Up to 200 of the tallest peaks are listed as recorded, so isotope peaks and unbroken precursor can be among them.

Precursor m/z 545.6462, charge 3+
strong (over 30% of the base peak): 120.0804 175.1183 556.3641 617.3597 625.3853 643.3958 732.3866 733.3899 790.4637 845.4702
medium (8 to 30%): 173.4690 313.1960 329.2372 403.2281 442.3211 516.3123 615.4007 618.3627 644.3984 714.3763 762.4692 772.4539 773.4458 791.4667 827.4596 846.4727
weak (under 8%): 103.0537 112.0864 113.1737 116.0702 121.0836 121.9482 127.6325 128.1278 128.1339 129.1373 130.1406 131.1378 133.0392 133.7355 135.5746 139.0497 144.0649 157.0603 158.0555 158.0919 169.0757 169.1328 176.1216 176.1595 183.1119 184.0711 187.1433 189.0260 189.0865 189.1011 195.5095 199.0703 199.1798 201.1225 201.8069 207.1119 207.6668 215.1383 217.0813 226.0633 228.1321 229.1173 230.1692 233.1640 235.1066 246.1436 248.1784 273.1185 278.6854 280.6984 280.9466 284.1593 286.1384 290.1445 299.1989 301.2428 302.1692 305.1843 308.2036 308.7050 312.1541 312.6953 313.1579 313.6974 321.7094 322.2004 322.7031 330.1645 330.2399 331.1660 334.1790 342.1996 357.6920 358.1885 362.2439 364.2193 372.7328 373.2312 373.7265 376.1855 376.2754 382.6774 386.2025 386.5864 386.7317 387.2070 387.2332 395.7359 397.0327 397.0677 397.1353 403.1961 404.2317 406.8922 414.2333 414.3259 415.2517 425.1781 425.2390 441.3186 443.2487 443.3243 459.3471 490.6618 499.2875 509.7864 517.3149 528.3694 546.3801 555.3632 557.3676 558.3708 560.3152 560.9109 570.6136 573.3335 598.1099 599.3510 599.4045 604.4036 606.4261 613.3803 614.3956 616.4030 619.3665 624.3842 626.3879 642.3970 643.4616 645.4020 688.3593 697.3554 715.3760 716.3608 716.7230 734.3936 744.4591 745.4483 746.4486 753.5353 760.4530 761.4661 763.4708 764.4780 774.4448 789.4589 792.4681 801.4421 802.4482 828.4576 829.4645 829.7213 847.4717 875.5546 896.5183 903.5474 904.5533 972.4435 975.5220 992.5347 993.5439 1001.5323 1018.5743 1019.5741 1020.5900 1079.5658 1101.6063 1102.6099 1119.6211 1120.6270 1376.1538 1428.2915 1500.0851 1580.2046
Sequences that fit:
1) (+229.16)-VINSFIDTIIDR	99%
Mods: a TMT 6/10/11-plex tag on the N-terminus; Chemical formula: C71[13C]4H124N17[15N]O22; Calculated monoisotopic mass: 1633.9242 Da; Explained intensity: 87%; Backbone bonds with an ion: 11 of 11; From protein: Uncharacterized protein (CTHT_0057700, G0SCL9); Protein positions: 272-283; Protein's organism: Chaetomium thermophilum; Measured neutral mass: 1633.917 Da
Annotation: 175.1183: y1 | 290.1445: y2 | 403.2281: y3 | 516.3123: y4 | 617.3597: y5 | 732.3866: y6 | 845.4702: y7 | 992.5347: y8 | 1079.5658: y9 | 329.2372: b1 | 442.3211: b2 | 556.3641: b3 | 643.3958: b4 | 790.4637: b5 | 903.5474: b6 | 1018.5743: b7 | 1119.6211: b8 | 158.0919: y1-NH3 | 273.1185: y2-NH3 | 386.2025: y3-NH3 | 499.2875: y4-NH3 | 599.3510: y5-H2O | 714.3763: y6-H2O | 357.6920: y6-H2O++ | 827.4596: y7-H2O | 414.2333: y7-H2O++ | 625.3853: b4-H2O | 772.4539: b5-H2O | 1101.6063: b8-H2O | 301.2428: a1 | 414.3259: a2 | 528.3694: a3 | 615.4007: a4 | 762.4692: a5 | 875.5546: a6 | 187.1433: int. TI-CO | 189.0865: int. DT-CO | 199.0703: int. DT-H2O | 201.1225: int. ID-CO | 207.1119: int. SF-CO | 215.1383: int. TI | 217.0813: int. DT | 228.1321: int. IN | 229.1173: int. ID | 235.1066: int. SF | 312.1541: int. IDT-H2O | 330.1645: int. IDT | 342.1996: int. IID | 376.1855: int. FID | 443.2487: int. IDTI | 112.0864: imm R-NH3 | 120.0804: imm F | 230.1692: tag ion | 128.1278: reporter | 128.1339: reporter | 129.1373: reporter | 130.1406: reporter | 131.1378: reporter | 121.0836: imm F M+1 | 176.1216: y1 M+1 | 313.1579: int. IDT-H2O M+1 | 330.2399: b1 M+1 | 331.1660: int. IDT M+1 | 387.2070: y3-NH3 M+1 | 404.2317: y3 M+1 | 443.3243: b2 M+1 | 517.3149: y4 M+1 | 557.3676: b3 M+1 | 558.3708: b3 M+2 | 616.4030: a4 M+1 | 618.3627: y5 M+1 | 619.3665: y5 M+2 | 626.3879: b4-H2O M+1 | 644.3984: b4 M+1 | 645.4020: b4 M+2 | 715.3760: y6-H2O M+1 | 733.3899: y6 M+1 | 734.3936: y6 M+2 | 763.4708: a5 M+1 | 764.4780: a5 M+2 | 791.4667: b5 M+1 | 792.4681: b5 M+2 | 828.4576: y7-H2O M+1 | 829.4645: y7-H2O M+2 | 846.4727: y7 M+1 | 847.4717: y7 M+2 | 904.5533: b6 M+1 | 993.5439: y8 M+1 | 1019.5741: b7 M+1 | 1102.6099: b8-H2O M+1 | 1120.6270: b8 M+1

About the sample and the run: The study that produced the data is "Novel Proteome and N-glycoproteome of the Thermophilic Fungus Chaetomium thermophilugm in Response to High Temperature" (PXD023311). The biological source of the sample is Thermochaetoides thermophila. Sample conditions: strain: CGMCC 3.17990; material: mycelium; medium: CCM medium; time: 3 days growth; temperature: 30, 50 and 55 °C mixed in one TMT set; fraction: 14. Protease: trypsin. The fragmentation method was HCD, and the measurements were made on Q Exactive Plus.